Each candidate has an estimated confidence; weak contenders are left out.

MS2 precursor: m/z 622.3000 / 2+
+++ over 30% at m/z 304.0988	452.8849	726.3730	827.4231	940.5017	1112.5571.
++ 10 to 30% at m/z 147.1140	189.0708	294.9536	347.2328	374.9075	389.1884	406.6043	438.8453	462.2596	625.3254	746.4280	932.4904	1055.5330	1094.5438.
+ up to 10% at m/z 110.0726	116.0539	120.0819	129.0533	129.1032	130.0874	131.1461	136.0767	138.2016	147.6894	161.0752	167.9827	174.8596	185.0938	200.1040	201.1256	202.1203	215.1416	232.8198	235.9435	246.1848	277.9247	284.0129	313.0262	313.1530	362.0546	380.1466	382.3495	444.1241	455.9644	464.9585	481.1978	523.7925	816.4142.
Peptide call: MGDLTTYDTVK 0.99
Monoisotopic mass: 1242.5802 Da
Error: +4.2 ppm
Explained intensity: 68%
Bond coverage: 10 of 10
Protein's organism: Homo sapiens
Residues the ladder does not order: none
Fragment matches: y(1) 147.1140 | y(2) 246.1848 | y(3) 347.2328 | y(4) 462.2596 | y(5) 625.3254 | y(6) 726.3730 | y(7) 827.4231 | y(8) 940.5017 | y(9) 1055.5330 | y(10) 1112.5571 | b(2) 189.0708 | b(3) 304.0988 | y(1)-H2O 129.1032 | y(1)-NH3 130.0874 | y(10)-H2O 1094.5438 | a(2) 161.0752 | internal-TV 201.1256 | internal-LT 215.1416 | internal-TYD 380.1466 | internal-TTYD 481.1978 | Imm-Y 136.0767

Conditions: The sample comes from Homo sapiens. Note that fragmentation was by HCD.